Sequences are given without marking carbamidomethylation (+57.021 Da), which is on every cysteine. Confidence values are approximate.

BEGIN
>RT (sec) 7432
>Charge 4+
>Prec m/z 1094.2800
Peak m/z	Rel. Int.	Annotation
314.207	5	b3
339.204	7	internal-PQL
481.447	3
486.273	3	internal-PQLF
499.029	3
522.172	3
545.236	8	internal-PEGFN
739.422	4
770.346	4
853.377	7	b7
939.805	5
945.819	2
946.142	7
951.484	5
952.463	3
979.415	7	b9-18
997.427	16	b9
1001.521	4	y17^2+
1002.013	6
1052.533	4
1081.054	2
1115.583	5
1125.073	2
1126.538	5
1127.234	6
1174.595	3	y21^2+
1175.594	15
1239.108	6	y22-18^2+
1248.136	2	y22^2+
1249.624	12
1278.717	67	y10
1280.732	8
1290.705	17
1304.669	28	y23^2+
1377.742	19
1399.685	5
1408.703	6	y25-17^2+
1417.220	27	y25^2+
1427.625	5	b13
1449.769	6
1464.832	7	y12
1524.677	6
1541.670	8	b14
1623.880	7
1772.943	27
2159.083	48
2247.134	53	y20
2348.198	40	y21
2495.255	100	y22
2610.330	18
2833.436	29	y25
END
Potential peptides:
* TLVYCSEGSPEGFNPQLFTSGTTYDASSVPIYNRLVEFK, 90%
PTMs: only the fixed ones; Calculated mass: 4373.0838 Da; Bonds covered: 12 of 38; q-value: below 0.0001; Order not fixed by the main ion series: T1-V3, Y4-E7, G8-S9, P10-F13, P15-Q16, S20-T22, T23-S27, S28-V29, P30-K39

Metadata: The biological material was derived from Salmonella enterica subsp. enterica serovar Typhimurium str. 14028S. Sample conditions: strain: 14028s (NCTC 12023); genotype: wild type; material: whole cell lysate; treatment: growth temperature 20 °C; medium: LB medium. Proteolytic enzyme: trypsin. The instrument in this experiment was Q Exactive.